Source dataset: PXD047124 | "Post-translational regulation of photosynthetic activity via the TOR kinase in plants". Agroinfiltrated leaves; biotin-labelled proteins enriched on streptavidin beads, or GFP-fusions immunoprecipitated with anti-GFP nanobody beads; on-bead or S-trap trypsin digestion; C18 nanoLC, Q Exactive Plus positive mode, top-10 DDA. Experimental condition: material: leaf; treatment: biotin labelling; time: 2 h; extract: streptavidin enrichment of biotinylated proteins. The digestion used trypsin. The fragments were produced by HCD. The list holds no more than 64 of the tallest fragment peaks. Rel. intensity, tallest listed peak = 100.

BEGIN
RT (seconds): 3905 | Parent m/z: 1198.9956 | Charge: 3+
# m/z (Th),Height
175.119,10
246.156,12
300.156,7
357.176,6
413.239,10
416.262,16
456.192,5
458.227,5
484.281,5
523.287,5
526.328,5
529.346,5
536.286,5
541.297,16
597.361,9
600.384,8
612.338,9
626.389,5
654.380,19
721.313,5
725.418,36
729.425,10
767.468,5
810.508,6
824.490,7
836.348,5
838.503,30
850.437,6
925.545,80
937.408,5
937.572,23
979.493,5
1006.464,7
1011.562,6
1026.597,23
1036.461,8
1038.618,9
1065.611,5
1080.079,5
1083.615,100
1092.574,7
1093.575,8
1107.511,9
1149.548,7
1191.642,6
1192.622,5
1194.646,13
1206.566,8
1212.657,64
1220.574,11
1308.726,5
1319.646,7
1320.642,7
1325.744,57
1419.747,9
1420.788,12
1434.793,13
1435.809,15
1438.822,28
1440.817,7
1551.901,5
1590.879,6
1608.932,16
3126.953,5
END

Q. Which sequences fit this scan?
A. {"ALLQDIAIVTGAEYQATDLGLLIEGTPVEALGIAR": "98%"}

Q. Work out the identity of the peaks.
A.
175.119  y1+
246.156  y2+
416.262  y4+
529.346  y5+
600.384  y6+
729.425  y7+
925.545  y9+
1026.597  y10+
1083.615  y11+
1212.657  y12+
1325.744  y13+
1438.822  y14+
1551.901  y15+
1608.932  y16+
541.297  b5+
654.380  b6+
725.418  b7+
838.503  b8+
937.572  b9+
1038.618  b10+
1065.611  y11-H2O+
1194.646  y12-H2O+
1308.726  y13-NH3+
523.287  b5-H2O+
626.389  a6+
810.508  a8+
300.156  int DIA
357.176  int LQD
413.239  int DIAI

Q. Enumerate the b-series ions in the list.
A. b5, b6, b7, b8, b9 and b10.

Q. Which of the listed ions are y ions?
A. y1, y2, y4, y5, y6, y7, y9, y10, y11, y12, y13, y14, y15 and y16.

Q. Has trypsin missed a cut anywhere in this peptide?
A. Zero missed sites.